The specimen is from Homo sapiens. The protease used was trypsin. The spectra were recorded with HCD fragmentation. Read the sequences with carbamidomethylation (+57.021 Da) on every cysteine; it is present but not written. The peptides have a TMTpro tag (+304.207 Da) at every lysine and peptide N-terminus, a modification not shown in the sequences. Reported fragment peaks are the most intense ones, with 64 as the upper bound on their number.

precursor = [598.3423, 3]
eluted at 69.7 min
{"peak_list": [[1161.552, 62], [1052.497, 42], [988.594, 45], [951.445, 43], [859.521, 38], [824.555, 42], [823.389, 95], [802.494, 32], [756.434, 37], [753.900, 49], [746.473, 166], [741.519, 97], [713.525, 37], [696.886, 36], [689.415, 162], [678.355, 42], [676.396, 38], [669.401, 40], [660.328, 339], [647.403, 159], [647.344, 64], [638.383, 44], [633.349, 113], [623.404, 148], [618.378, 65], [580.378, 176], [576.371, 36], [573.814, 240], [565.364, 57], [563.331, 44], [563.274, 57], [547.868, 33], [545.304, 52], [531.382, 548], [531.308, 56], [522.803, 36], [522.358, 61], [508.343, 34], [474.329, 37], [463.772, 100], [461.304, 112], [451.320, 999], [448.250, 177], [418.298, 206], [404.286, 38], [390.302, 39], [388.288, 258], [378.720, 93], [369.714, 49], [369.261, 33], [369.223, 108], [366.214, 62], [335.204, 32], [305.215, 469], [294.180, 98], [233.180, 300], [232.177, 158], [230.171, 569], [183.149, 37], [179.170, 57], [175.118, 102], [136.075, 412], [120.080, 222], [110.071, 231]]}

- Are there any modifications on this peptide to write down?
  No, there is none to report.

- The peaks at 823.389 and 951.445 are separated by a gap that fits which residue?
  Delta = 128.056; match: glutamine (Q) (residue mass 128.059).

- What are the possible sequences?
  LLPLTQYPDSSVR, probability 99%

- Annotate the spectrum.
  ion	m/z
y1	175.118
y4	448.250
y5	563.274
y6	660.328
y7	823.389
y8	951.445
y9	1052.497
b1	418.298
b2	531.382
b4	741.519
b5-H2O	824.555
a1	390.302
a4	713.525
imm. Y	136.075
tag ion	305.215

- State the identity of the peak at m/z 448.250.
  The ion y4 accounts for m/z 448.250: the last 4 residues (SSVR), charge 1+.